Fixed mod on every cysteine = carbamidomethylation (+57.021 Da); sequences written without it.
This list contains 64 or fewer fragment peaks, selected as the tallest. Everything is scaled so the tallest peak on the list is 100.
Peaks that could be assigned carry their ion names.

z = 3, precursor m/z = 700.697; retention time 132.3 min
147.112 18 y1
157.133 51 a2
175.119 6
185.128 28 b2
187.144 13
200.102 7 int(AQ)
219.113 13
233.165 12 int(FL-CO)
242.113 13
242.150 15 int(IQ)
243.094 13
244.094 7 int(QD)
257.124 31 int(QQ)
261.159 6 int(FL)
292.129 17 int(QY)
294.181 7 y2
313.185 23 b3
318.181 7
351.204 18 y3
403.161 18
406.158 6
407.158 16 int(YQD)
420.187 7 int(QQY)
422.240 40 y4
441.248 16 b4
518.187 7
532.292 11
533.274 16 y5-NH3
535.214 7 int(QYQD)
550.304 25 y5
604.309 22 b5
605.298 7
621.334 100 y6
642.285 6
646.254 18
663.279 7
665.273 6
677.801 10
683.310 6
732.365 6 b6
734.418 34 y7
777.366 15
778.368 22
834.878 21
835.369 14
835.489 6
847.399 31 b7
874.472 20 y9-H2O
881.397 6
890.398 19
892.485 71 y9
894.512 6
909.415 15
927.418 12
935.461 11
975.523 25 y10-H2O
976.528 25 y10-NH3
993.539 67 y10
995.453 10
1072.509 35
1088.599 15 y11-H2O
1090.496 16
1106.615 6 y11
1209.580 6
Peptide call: AIQQYQDFLTGTLAQAGFK
Reliability: 0.99
Modified residues: none; Elemental formula: C96H146N24O29; Calculated mass: 2099.0688 Da; Intensity explained: 67%; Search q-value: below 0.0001; Protein: Uncharacterized protein (Bd3433, Q6MHV2); Taxon: Bdellovibrio bacteriovorus

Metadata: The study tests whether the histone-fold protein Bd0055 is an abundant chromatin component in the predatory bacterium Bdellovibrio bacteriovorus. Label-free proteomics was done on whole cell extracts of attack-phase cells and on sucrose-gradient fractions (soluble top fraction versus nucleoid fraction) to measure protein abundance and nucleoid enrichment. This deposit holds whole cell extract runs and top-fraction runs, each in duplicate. Recorded for this sample: organism: Bdellovibrio bacteriovorus; material: cells; extract: whole cell extract; method: Q Exactive, HCD, 120 min gradient. Enzyme: trypsin. The technique used to fragment the peptides was HCD.